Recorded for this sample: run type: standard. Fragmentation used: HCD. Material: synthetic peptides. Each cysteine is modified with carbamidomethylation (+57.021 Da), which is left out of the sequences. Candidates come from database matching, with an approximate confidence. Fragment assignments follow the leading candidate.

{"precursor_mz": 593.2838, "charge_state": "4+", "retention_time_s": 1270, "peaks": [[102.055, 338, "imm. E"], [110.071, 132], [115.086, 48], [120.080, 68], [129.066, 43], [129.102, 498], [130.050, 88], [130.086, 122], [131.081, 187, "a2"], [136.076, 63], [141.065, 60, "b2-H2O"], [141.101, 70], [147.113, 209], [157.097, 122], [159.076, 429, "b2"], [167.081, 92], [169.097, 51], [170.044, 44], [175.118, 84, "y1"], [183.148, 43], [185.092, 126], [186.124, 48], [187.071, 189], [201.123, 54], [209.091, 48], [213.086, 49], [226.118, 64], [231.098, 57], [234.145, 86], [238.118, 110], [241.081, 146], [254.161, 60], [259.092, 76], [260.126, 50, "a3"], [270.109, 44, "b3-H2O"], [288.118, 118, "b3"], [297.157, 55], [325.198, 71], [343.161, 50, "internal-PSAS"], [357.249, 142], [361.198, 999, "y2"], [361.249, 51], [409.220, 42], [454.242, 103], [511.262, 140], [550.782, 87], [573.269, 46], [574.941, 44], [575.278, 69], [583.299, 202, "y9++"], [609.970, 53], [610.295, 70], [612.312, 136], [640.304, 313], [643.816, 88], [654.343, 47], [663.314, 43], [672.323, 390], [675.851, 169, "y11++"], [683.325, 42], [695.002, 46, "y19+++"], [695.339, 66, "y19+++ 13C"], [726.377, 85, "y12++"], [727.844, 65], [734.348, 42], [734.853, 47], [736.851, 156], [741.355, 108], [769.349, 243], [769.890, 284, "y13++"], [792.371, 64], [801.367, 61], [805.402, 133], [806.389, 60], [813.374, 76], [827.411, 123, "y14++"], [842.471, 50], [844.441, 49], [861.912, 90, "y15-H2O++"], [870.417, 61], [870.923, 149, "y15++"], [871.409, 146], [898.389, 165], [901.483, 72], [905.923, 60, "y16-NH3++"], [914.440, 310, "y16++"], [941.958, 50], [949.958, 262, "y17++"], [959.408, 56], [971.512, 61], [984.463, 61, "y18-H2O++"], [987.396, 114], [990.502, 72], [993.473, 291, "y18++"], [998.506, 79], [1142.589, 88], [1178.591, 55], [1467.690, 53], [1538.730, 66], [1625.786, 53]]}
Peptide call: TGEPSASSDSTGKPRQPNPDWR - secure
Elemental formula: C98H152N32O37
Theoretical neutral mass: 2369.0996 Da
Matched intensity: 39%
Cleavages seen: 13 of 21
Measured neutral mass: 2369.106 Da